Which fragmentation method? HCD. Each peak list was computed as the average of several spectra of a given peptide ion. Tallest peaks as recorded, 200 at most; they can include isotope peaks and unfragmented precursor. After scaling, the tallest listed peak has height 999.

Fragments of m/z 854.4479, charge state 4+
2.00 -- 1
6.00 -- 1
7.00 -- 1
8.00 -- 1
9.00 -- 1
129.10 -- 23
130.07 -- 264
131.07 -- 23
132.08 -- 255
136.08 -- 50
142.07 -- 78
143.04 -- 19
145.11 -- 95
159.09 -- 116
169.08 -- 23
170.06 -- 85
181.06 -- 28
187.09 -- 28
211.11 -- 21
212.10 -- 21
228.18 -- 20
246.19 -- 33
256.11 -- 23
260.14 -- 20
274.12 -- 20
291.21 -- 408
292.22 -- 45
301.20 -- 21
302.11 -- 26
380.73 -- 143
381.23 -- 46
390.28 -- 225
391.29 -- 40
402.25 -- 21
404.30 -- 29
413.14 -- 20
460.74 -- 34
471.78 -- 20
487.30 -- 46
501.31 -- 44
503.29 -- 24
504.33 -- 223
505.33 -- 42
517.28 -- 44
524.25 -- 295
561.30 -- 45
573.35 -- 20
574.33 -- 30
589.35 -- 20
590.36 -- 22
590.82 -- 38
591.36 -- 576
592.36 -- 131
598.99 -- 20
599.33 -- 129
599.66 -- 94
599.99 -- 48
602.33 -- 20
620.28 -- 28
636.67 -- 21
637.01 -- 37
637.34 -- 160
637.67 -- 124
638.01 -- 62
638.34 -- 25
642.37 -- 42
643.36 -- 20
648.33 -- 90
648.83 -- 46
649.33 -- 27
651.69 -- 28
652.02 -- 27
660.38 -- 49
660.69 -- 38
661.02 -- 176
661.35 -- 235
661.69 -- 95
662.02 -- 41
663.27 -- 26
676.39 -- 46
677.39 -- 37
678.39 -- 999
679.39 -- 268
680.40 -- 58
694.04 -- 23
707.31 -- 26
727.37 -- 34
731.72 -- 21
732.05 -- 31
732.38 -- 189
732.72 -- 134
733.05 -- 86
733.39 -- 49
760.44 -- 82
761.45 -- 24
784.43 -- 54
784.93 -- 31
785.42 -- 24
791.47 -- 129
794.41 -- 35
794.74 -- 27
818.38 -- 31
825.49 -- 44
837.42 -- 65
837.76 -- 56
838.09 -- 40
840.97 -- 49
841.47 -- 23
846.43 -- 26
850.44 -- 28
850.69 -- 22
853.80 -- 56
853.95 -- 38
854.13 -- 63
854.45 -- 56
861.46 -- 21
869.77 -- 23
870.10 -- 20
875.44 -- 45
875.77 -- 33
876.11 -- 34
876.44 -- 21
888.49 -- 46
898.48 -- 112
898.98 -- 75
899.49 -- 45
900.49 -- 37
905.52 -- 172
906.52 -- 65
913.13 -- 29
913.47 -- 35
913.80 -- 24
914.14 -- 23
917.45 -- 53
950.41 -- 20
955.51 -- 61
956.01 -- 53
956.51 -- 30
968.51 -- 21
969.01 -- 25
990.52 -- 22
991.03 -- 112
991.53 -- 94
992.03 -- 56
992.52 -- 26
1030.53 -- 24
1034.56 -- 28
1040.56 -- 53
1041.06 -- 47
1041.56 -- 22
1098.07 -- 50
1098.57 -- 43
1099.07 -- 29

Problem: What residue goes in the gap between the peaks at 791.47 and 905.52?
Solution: For a gap of 114.05, the match is asparagine (N), with residue mass 114.04.

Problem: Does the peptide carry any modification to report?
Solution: Yes. To be listed: an iTRAQ 4-plex tag on the N-terminus, an iTRAQ 4-plex tag on K3, carbamidomethylation on C5, an iTRAQ 4-plex tag on K9 and an iTRAQ 4-plex tag on K24.

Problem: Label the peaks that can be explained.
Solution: 291.21 (y1 +K[+144.1021]); 390.28 (y2 +V); 504.33 (y3 +N); 591.36 (y4 +S); 678.39 (y5 +S); 791.47 (y6 +L); 905.52 (y7 +N); 1034.56 (y8 +E); 260.14 (b1 +[+144.1021]-D); 760.44 (b4 +LK[+144.1021]D); 380.73 (b4²⁺); 460.74 (b5²⁺ +C[+57.0215]); 517.28 (b6²⁺ +L); 590.82 (b7²⁺ +F); 648.33 (b8²⁺ +D); 784.43 (b9²⁺ +K[+144.1021]); 840.97 (b10²⁺ +L); 898.48 (b11²⁺ +D); 599.33 (b11³⁺); 955.51 (b12²⁺ +N); 637.34 (b12³⁺); 991.03 (b13²⁺ +A); 661.02 (b13³⁺); 1040.56 (b14²⁺ +V); 694.04 (b14³⁺); 1098.07 (b15²⁺ +D); 732.38 (b15³⁺); 794.41 (b16³⁺ +W); 837.42 (b17³⁺ +E); 875.44 (b18³⁺ +N); 913.13 (b19³⁺ +L); 487.30 (y3-NH3); 573.35 (y4-H2O); 574.33 (y4-NH3); 660.38 (y5-H2O); 888.49 (y7-NH3); 854.45 (parent⁴⁺); 274.12 (internal C[+57.0215]L); 302.11 (internal DW); 501.31 (internal LK[+144.1021]D); 661.35 (internal LK[+144.1021]DC[+57.0215]); 159.09 (immonium W); 145.11 (tag ion); 292.22 (y1 M+1); 381.23 (b4²⁺ M+1); 391.29 (y2 M+1); 505.33 (y3 M+1); 592.36 (y4 M+1); 599.66 (b11³⁺ M+1); 599.99 (b11³⁺ M+2); 637.67 (b12³⁺ M+1); 638.01 (b12³⁺ M+2); 638.34 (b12³⁺ M+3); 648.83 (b8²⁺ M+1); 649.33 (b8²⁺ M+2); 679.39 (y5 M+1); 680.40 (y5 M+2); 732.72 (b15³⁺ M+1); 733.05 (b15³⁺ M+2); 733.39 (b15³⁺ M+3); 761.45 (b4 M+1); 784.93 (b9²⁺ M+1); 785.42 (b9²⁺ M+2); 794.74 (b16³⁺ M+1); 837.76 (b17³⁺ M+1); 838.09 (b17³⁺ M+2); 841.47 (b10²⁺ M+1); 875.77 (b18³⁺ M+1); 876.11 (b18³⁺ M+2); 876.44 (b18³⁺ M+3); 898.98 (b11²⁺ M+1); 899.49 (b11²⁺ M+2); 906.52 (y7 M+1); 913.47 (b19³⁺ M+1); 913.80 (b19³⁺ M+2); 914.14 (b19³⁺ M+3); 956.01 (b12²⁺ M+1); 956.51 (b12²⁺ M+2); 991.53 (b13²⁺ M+1); 992.03 (b13²⁺ M+2); 992.52 (b13²⁺ M+3); 1041.06 (b14²⁺ M+1); 1041.56 (b14²⁺ M+2); 1098.57 (b15²⁺ M+1); 1099.07 (b15²⁺ M+2)

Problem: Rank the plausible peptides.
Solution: [+144.1021]-DLK[+144.1021]DC[+57.0215]LFDK[+144.1021]LDNAVDWENLSSNVK[+144.1021]
P(correct): 99%
Could also be: -

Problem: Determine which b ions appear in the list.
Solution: b1, b4, b5, b6, b7, b8, b9, b10, b11, b12, b13, b14, b15, b16, b17, b18 and b19.

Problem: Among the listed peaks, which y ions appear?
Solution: y1, y2, y3, y4, y5, y6, y7 and y8.